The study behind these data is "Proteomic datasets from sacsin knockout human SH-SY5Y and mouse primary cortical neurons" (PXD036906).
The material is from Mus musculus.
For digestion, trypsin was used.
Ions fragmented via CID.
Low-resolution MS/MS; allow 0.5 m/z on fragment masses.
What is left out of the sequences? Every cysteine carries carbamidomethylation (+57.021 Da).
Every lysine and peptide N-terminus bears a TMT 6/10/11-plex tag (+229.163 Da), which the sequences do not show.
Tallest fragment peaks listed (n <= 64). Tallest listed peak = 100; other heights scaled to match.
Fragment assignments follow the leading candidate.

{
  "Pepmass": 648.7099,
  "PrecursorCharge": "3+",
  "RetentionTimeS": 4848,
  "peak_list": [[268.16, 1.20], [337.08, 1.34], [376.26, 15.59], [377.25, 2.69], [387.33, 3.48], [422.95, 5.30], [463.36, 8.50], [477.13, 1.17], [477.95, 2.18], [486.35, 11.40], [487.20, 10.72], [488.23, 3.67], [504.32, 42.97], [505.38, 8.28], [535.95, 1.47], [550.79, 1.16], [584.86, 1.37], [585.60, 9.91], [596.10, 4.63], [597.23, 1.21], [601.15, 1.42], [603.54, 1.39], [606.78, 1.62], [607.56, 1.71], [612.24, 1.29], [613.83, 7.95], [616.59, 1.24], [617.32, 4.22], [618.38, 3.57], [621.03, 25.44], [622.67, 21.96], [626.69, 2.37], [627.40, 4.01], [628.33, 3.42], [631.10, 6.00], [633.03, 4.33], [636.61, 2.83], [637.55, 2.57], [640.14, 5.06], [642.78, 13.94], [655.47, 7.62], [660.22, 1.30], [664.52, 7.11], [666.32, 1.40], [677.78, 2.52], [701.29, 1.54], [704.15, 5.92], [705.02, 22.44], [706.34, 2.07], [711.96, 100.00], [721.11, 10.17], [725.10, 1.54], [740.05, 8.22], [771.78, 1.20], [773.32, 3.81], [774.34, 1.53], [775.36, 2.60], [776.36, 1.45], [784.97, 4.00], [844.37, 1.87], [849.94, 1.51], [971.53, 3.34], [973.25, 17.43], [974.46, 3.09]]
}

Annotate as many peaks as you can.
376.26 = y1, 377.25 = y1 isotope, 486.35 = y7^2, 504.32 = y2, 505.38 = y2 isotope, 585.60 = b10^2, 617.32 = y3, 621.03 = b11^2, 664.52 = b12^2, 711.96 = b13-H2O^2, 721.11 = b13^2, 773.32 = b6, 774.34 = b6 isotope, 775.36 = y5, 776.36 = y5 isotope, 784.97 = b14^2, 971.53 = y7, 973.25 = b8

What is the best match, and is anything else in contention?
NGSTAIAEPVASLQK
Certainty: confident

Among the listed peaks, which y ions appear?
y1, y2, y3, y5 and y7.

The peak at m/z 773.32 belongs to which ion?
m/z 773.32 is identified as b6, representing the first 6 residues (NGSTAI), charge 1+.